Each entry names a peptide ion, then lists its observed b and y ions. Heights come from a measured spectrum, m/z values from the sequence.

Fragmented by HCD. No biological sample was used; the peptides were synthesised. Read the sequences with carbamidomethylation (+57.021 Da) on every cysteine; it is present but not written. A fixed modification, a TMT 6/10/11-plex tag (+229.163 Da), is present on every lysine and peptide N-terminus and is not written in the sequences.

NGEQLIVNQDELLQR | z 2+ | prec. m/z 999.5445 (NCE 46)
m/z = 658.336 | int = 100 | assignment = b4
m/z = 530.277 | int = 73 | assignment = b3
m/z = 175.119 | int = 69 | assignment = y1
m/z = 771.420 | int = 67 | assignment = b5
m/z = 344.213 | int = 41 | assignment = b1
m/z = 401.235 | int = 29 | assignment = b2
m/z = 884.504 | int = 25 | assignment = b6
m/z = 529.346 | int = 23 | assignment = y4
m/z = 303.178 | int = 15 | assignment = y2
m/z = 416.262 | int = 10 | assignment = y3
m/z = 983.572 | int = 6 | assignment = b7
m/z = 773.415 | int = 4 | assignment = y6
m/z = 1114.585 | int = 4 | assignment = y9
m/z = 1015.517 | int = 3 | assignment = y8
m/z = 1097.615 | int = 3 | assignment = b8
m/z = 901.474 | int = 2 | assignment = y7
m/z = 1227.669 | int = 2 | assignment = y10
m/z = 1340.753 | int = 1 | assignment = y11

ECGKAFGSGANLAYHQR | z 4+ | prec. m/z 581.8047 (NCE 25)
m/z = 769.395 | int = 100 | assignment = b11^2
m/z = 603.300 | int = 54 | assignment = y4
m/z = 674.337 | int = 49 | assignment = y5
m/z = 712.374 | int = 39 | assignment = b10^2
m/z = 676.855 | int = 24 | assignment = b9^2
m/z = 440.236 | int = 22 | assignment = y3
m/z = 861.456 | int = 21 | assignment = b13^2
m/z = 576.318 | int = 19 | assignment = b6^2
m/z = 825.937 | int = 18 | assignment = b12^2
m/z = 302.154 | int = 12 | assignment = y4^2
m/z = 648.345 | int = 11 | assignment = b8^2
m/z = 394.214 | int = 9 | assignment = y6^2
m/z = 451.236 | int = 9 | assignment = y7^2
m/z = 787.421 | int = 9 | assignment = y6
m/z = 303.178 | int = 8 | assignment = y2
m/z = 337.672 | int = 8 | assignment = y5^2
m/z = 502.784 | int = 8 | assignment = b5^2
m/z = 604.829 | int = 8 | assignment = b7^2
m/z = 175.119 | int = 5 | assignment = y1
m/z = 220.622 | int = 5 | assignment = y3^2
m/z = 674.680 | int = 5 | assignment = b15^3
m/z = 901.464 | int = 5 | assignment = y7
m/z = 942.988 | int = 5 | assignment = b14^2
m/z = 467.265 | int = 3 | assignment = b4^2
m/z = 486.754 | int = 3 | assignment = y8^2
m/z = 717.367 | int = 3 | assignment = b16^3

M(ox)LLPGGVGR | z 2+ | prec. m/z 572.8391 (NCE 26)
m/z = 603.374 | int = 100 | assignment = b3
m/z = 542.305 | int = 94 | assignment = y6
m/z = 175.119 | int = 66 | assignment = y1
m/z = 768.473 | int = 58 | assignment = y8
m/z = 377.206 | int = 48 | assignment = b1
m/z = 655.389 | int = 33 | assignment = y7
m/z = 490.290 | int = 32 | assignment = b2
m/z = 913.538 | int = 26 | assignment = b7
m/z = 970.559 | int = 21 | assignment = b8
m/z = 814.469 | int = 18 | assignment = b6
m/z = 388.230 | int = 8 | assignment = y4
m/z = 232.140 | int = 5 | assignment = y2
m/z = 757.448 | int = 5 | assignment = b5
m/z = 445.252 | int = 3 | assignment = y5

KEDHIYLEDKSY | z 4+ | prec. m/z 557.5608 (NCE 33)
m/z = 484.782 | int = 100 | assignment = b4^2
m/z = 541.324 | int = 42 | assignment = b5^2
m/z = 416.252 | int = 33 | assignment = b3^2
m/z = 415.573 | int = 16 | assignment = b6^3
m/z = 622.856 | int = 15 | assignment = b6^2
m/z = 361.218 | int = 13 | assignment = b5^3
m/z = 323.524 | int = 11 | assignment = b4^3
m/z = 870.441 | int = 10 | assignment = y5
m/z = 741.398 | int = 9 | assignment = y4
m/z = 626.371 | int = 8 | assignment = y3
m/z = 269.113 | int = 6 | assignment = y2
m/z = 182.081 | int = 5 | assignment = y1
m/z = 534.624 | int = 5 | assignment = b9^3
m/z = 983.525 | int = 5 | assignment = y6
m/z = 453.268 | int = 4 | assignment = b7^3
m/z = 653.710 | int = 4 | assignment = b10^3
m/z = 496.282 | int = 3 | assignment = b8^3
m/z = 679.398 | int = 2 | assignment = b7^2
m/z = 801.432 | int = 2 | assignment = b9^2
m/z = 1146.588 | int = 2 | assignment = y7
m/z = 358.739 | int = 1 | assignment = b2^2
m/z = 682.721 | int = 1 | assignment = b11^3

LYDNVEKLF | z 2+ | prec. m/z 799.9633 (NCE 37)
m/z = 621.345 | int = 100 | assignment = b3
m/z = 660.882 | int = 71 | assignment = b7^2
m/z = 343.254 | int = 61 | assignment = b1
m/z = 735.387 | int = 45 | assignment = b4
m/z = 636.428 | int = 41 | assignment = y3
m/z = 978.582 | int = 40 | assignment = y6
m/z = 963.498 | int = 39 | assignment = b6
m/z = 765.471 | int = 33 | assignment = y4
m/z = 717.424 | int = 32 | assignment = b8^2
m/z = 1256.672 | int = 30 | assignment = y8
m/z = 834.456 | int = 29 | assignment = b5
m/z = 506.318 | int = 25 | assignment = b2
m/z = 1093.609 | int = 15 | assignment = y7
m/z = 864.539 | int = 11 | assignment = y5
m/z = 166.086 | int = 1 | assignment = y1

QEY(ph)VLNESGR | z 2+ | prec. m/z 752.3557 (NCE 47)
m/z = 175.119 | int = 100 | assignment = y1
m/z = 487.271 | int = 81 | assignment = b2
m/z = 319.172 | int = 61 | assignment = y3
m/z = 358.229 | int = 46 | assignment = b1
m/z = 730.301 | int = 46 | assignment = b3
m/z = 829.369 | int = 32 | assignment = b4
m/z = 232.140 | int = 26 | assignment = y2
m/z = 562.258 | int = 14 | assignment = y5
m/z = 448.215 | int = 13 | assignment = y4
m/z = 675.342 | int = 11 | assignment = y6
m/z = 942.453 | int = 8 | assignment = b5
m/z = 774.410 | int = 5 | assignment = y7